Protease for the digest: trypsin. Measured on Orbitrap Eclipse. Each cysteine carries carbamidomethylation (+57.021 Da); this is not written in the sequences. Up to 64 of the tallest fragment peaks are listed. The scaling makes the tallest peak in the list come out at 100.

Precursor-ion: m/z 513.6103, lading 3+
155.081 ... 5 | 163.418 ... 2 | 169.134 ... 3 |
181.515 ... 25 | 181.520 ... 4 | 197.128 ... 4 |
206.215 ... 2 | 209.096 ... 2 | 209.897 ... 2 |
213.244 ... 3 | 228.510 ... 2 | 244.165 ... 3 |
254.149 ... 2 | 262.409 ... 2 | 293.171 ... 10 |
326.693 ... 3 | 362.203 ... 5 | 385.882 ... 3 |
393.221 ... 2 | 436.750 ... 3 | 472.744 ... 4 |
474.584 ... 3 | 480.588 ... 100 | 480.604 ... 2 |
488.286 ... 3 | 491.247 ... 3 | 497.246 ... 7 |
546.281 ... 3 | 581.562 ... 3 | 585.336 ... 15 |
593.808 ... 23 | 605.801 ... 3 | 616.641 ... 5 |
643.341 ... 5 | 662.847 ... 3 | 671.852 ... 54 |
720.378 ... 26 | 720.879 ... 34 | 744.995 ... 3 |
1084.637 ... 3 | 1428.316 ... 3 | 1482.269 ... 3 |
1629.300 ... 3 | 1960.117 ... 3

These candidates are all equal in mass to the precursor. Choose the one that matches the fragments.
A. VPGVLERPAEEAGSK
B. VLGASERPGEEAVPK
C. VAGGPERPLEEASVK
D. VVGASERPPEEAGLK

Answer: A
Matching the b and y ions to the spectrum gives 9 for A, 2 for B, 1 for C and 1 for D.

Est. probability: 99%
Fragment assignments: a2+ at 169.134 | b2+ at 197.128 | b3+ at 254.149 | y4+ at 362.203 | y9++ at 472.744 | y14+++ at 480.588 | y5+ at 491.247 | y11++ at 593.808 | y12++ at 643.341 | y13-H2O++ at 662.847 | y13++ at 671.852 | y14++ at 720.378 | y14++ 13C at 720.879